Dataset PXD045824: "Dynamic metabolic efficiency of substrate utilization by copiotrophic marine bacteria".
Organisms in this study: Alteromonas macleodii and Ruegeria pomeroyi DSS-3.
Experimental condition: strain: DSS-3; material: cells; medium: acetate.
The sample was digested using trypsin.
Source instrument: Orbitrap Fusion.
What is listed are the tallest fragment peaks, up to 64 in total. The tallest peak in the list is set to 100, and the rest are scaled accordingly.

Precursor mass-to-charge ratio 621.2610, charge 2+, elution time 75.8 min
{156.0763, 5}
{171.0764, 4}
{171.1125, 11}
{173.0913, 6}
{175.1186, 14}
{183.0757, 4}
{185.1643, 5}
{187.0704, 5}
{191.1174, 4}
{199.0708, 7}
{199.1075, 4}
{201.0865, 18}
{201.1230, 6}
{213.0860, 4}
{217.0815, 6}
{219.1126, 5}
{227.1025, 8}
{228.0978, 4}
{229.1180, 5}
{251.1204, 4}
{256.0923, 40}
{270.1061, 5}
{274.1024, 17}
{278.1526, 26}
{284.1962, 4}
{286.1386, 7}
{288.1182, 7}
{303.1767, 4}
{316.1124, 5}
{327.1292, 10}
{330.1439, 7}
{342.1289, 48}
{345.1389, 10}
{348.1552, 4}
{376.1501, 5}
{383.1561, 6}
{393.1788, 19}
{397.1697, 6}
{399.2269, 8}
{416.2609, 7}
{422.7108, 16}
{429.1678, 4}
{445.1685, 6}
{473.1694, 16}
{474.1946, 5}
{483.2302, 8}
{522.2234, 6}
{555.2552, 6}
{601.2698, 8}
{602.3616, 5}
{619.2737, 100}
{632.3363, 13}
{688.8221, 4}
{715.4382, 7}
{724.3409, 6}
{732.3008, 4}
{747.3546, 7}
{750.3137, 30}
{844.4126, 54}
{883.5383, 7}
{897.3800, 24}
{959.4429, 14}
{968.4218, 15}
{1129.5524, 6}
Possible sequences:
1. GSEAFMPEDMK (confidence 0.99)
Mods: none; Molecular formula: C52H80N12O19S2; Calculated monoisotopic mass: 1240.5104 Da; Explained intensity: 62%; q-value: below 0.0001; From protein: Putrescine-binding periplasmic protein (potD, Q5LT08); Location: 291-301
Peak assignments:
int EA-CO 173.0913
int EA-H2O 183.0757
int AF-CO 191.1174
int SE-H2O 199.0708
int PE-CO 199.1075
int EA 201.0865
int SE 217.0815
int AF 219.1126
int PE 227.1025
b3-H2O 256.0923
int SEA-H2O 270.1061
b3 274.1024
y2 278.1526
int SEA 288.1182
b4-H2O 327.1292
int EAF-H2O 330.1439
int PED 342.1289
b4 345.1389
int EAF 348.1552
y3-NH3 376.1501
y3 393.1788
int MPED 473.1694
b5-H2O 474.1946
y4 522.2234
y5 619.2737
y6-H2O 732.3008
y6 750.3137
y7 897.3800
y8 968.4218
Probable co-eluting peptide: LGIDPDSEIGAR (2+, m/z 621.82): b2 171.1125, y1 175.1186, b3 284.1962, y3 303.1767, y4 416.2609, y6 632.3363, y8 844.4126, y9 959.4429, y11 1129.5524